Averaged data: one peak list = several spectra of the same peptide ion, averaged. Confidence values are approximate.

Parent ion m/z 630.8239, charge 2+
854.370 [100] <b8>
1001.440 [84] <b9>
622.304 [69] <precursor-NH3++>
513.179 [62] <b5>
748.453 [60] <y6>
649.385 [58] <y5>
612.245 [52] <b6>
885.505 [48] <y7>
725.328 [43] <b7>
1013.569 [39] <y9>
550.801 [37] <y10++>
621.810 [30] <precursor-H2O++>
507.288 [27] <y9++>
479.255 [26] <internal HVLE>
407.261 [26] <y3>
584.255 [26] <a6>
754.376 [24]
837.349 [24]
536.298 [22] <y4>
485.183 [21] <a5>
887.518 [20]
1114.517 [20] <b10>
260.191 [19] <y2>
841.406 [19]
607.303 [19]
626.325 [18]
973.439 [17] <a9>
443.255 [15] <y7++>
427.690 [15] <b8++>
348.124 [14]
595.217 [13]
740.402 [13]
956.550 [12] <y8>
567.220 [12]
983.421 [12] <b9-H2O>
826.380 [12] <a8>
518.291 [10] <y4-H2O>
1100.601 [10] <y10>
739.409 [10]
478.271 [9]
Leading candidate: C(cam)SGAHVLEFLK 99%
Elemental formula: C56H89N15O16S
Calculated mass: 1259.6332 Da

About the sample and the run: In terms of species, the sample is from Zea mays. These are CID spectra.